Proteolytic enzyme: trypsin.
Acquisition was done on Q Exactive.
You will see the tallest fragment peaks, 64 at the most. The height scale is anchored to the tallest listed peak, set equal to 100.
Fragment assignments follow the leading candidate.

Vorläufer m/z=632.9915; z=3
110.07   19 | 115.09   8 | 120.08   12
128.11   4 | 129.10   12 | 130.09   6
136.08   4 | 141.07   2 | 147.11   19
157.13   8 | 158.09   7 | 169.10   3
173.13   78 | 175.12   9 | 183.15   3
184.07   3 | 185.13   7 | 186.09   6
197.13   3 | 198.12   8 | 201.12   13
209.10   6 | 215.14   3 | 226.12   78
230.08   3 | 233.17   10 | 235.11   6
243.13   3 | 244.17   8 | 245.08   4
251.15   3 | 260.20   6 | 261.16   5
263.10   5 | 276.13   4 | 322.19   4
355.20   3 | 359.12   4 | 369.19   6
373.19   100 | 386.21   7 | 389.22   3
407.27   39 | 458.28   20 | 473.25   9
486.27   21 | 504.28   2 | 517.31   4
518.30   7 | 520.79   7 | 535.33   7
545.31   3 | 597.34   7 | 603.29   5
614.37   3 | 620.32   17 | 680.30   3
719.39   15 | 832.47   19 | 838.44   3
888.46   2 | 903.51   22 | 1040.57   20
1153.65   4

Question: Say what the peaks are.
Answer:
- y1, 175.12
- y3, 386.21
- y4, 473.25
- y5, 620.32
- y6, 719.39
- y7, 832.47
- y8, 903.51
- y9, 1040.57
- y9²⁺, 520.79
- y10, 1153.65
- b2, 201.12
- y1-NH3, 158.09
- y3-NH3, 369.19
- y5-NH3, 603.29
- a2, 173.13
- internal IHA, 322.19
- internal NDE, 359.12
- immonium H, 110.07
- immonium F, 120.08

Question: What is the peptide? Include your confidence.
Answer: {"SLNANDEIHALVFSPNR": "99%"}

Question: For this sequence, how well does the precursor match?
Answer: The calculated m/z is 632.9903, so the error is +1.9 ppm.

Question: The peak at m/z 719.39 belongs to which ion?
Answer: Peak m/z 719.39 -> y6: the last 6 residues (VFSPNR), charge 1+.

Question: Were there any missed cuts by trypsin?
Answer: Count: 0.

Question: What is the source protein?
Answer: Small ribosomal subunit protein RACK1 (cpc-2, Q01369), residues 229 to 245.